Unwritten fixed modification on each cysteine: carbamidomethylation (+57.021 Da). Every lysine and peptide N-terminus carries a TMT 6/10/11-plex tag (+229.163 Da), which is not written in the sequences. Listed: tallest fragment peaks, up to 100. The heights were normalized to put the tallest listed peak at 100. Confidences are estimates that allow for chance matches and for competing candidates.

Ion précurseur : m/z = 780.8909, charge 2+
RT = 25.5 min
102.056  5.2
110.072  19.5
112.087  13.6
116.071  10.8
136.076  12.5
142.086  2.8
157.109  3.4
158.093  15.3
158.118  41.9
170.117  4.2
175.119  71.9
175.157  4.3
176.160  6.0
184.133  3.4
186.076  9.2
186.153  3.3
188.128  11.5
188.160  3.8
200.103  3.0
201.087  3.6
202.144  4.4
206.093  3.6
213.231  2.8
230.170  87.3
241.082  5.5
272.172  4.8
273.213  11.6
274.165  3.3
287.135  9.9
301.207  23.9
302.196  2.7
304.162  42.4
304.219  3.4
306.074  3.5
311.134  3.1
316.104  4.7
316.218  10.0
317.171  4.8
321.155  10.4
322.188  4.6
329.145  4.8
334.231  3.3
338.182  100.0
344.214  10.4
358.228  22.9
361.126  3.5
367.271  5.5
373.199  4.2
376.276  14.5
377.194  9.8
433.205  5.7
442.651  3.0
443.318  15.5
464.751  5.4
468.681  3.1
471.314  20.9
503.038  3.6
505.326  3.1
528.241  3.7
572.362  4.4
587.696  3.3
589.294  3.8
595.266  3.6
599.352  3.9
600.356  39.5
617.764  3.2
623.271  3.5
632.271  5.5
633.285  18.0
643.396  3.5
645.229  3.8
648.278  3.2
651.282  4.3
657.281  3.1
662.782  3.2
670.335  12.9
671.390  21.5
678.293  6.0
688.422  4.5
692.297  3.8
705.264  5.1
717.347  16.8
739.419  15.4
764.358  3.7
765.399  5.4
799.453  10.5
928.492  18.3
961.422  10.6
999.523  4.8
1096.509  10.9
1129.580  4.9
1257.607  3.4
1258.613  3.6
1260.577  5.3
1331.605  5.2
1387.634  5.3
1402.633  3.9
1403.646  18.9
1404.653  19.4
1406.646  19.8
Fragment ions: y1 +R 175.119, y2 +E 304.162, y3 +E 433.205, y5 +AE 633.285, y8 +AQE 961.422, y11 +GLE 1260.577, b1 +A 301.207, b2 +G 358.228, b3 +L 471.314, b4 +E 600.356, b5 +A 671.390, b6 +Q 799.453, b7 +E 928.492, b8 +A 999.523, b10 +EE 1257.607, y1-18 157.109, y1-17 158.093, y2-17 287.135, a1 273.213, a3 443.318, a4 572.362, a5 643.396, int EAQ-18 311.134, int EAQ 329.145, imm E 102.056, imm R-17 112.087, tag ion 230.170, b10 13C 1258.613
ID: AGLEAQEAEEER
Est. probability: 0.99
Mods: only the fixed ones
Chemical formula: C61[13C]4H106N17[15N]O26
Explained intensity: 46%
Protein's organism: Mus musculus

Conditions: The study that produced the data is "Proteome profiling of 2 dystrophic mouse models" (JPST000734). This sample is of Mus musculus origin. Recorded for this sample: strain: C57BL/6 background; material: tibialis anterior muscle; health: mixed: healthy and Duchenne muscular dystrophy models; multiplexed genotypes: wild type, mdx, mdx52 (3 mice each); fraction: IEF fraction 18. The digest was prepared with trypsin. Spectra were recorded on Q Exactive using HCD fragmentation.